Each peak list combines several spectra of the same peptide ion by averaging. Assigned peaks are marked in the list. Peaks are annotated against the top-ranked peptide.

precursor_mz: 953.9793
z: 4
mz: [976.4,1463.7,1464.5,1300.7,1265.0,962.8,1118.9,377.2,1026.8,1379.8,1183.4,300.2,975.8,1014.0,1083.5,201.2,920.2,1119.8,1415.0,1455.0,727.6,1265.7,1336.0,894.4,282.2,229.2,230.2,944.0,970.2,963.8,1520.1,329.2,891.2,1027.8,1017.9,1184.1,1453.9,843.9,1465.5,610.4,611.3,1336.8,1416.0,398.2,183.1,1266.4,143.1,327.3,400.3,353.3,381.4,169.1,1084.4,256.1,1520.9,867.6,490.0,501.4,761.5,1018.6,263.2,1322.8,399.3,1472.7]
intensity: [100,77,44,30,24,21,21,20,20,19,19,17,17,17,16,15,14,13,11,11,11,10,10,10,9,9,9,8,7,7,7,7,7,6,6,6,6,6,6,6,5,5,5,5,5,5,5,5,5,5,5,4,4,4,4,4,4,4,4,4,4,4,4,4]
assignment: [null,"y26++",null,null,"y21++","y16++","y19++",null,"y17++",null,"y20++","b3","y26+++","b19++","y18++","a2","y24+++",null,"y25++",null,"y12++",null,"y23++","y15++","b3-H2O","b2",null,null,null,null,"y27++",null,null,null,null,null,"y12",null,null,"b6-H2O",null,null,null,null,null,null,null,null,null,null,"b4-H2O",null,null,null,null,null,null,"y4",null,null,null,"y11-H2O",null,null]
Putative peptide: EVAVNDFLPASAAYEAIQHSMDLYATYIVEGLRR
P(correct): 99%
Modified residues: none | Elemental formula: C171H262N44O53S | Matched intensity: 47% | Residues whose order the peaks leave open: E1-V2, V4-F7, S20-D22, L23-E30, G31-R34

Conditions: Source species: Zea mays. Spectra were acquired by HCD fragmentation. Fragment masses are of low resolution, good to about 0.5 m/z.